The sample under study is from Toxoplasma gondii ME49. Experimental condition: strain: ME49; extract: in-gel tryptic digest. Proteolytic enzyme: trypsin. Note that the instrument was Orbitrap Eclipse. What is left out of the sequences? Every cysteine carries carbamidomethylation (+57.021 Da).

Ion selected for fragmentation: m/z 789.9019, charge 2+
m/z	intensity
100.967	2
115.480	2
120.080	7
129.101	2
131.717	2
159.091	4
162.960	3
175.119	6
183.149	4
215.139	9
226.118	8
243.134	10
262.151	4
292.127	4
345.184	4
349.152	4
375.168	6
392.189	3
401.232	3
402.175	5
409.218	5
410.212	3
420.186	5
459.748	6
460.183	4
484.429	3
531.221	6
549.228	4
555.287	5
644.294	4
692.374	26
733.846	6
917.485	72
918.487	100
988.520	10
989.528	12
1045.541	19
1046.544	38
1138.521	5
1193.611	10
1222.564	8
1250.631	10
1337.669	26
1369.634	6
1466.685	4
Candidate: IESGFGAPQPSVFSR (99%)
Formula: C71H107N19O22
Monoisotopic mass: 1577.7838 Da
Species: Toxoplasma gondii
Annotation: 917.485 = y_8, 692.374 = y_6, 1045.541 = y_10, 989.528 = y_9 isotope, 243.134 = b_2, 988.520 = y_9, 215.139 = a_2, 226.118 = int. GAP, 120.080 = immonium F, 175.119 = y_1, 409.218 = y_3, 262.151 = y_2, 292.127 = int. SGF, 349.152 = int. SGFG, 392.189 = y_3-17